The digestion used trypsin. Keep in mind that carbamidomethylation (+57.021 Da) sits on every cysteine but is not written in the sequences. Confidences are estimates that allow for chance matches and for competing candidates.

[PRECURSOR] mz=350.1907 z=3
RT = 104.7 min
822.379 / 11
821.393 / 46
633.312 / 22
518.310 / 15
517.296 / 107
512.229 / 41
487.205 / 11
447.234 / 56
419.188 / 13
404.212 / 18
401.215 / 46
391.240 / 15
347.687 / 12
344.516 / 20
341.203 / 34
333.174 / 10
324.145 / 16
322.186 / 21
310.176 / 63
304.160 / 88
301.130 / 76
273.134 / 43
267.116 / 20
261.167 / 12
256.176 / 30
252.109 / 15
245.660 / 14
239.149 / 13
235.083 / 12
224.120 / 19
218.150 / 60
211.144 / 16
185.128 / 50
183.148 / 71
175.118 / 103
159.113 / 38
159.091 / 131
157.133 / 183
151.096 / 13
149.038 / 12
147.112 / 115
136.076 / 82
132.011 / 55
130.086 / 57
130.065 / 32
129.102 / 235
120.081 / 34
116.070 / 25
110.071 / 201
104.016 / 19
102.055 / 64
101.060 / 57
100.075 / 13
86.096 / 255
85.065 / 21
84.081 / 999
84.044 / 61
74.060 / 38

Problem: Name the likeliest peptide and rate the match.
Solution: KVSTWHYK
Probability: 98%
Lower-ranked matches: none in contention

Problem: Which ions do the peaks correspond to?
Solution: [(74.060, "y1^2+"), (84.081, "imm. K-NH3"), (110.071, "imm. H"), (129.102, "y1-H2O"), (130.086, "y1-NH3"), (136.076, "imm. Y"), (147.112, "y1"), (159.091, "imm. W"), (211.144, "b2-NH3"), (224.120, "y3^2+"), (310.176, "y2"), (344.516, "precursor-NH3^3+"), (447.234, "y3"), (487.205, "internal-WHY"), (633.312, "y4"), (821.393, "y6")]

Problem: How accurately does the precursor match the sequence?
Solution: m/z (calc) = 350.1907; error = +0.1 ppm.

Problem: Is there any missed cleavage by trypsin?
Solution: The count is 1, after K1.